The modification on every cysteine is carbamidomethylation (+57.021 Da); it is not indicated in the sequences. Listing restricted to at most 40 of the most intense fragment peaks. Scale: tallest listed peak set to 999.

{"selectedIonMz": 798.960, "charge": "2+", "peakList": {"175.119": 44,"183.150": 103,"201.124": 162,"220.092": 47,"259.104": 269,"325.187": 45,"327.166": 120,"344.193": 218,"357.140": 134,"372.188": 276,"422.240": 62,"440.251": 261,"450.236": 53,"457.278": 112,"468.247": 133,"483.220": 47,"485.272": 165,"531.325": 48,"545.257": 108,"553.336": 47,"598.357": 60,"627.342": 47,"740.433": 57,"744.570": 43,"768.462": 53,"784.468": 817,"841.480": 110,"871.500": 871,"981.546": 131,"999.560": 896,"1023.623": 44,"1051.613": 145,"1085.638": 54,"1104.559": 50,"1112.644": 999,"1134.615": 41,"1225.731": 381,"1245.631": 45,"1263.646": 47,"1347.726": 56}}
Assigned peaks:
175.119 y1
531.325 y5
784.468 y8
871.500 y9
999.560 y10
1112.644 y11
1225.731 y12
259.104 b3
372.188 b4
485.272 b5
598.357 b6
981.546 y10-H2O
468.247 b5-NH3
344.193 a4
457.278 a5
Best candidate: GSNLLLQSPGVLTAAR (0.99)
Mods: none | Molecular formula: C69H121N21O22 | Calculated monoisotopic mass: 1595.8995 Da | Matched intensity: 73% | Cleavages seen: 8 of 15 | Protein: Protein EVI2A (Evi2a, P20934) | Residues: 196-211 | Measured neutral mass: 1595.905 Da | Order not shown by the fragments: G1-N3, P9-V11, L12-A15

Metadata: No protease was used to prepare these peptides. Instrument: Q Exactive.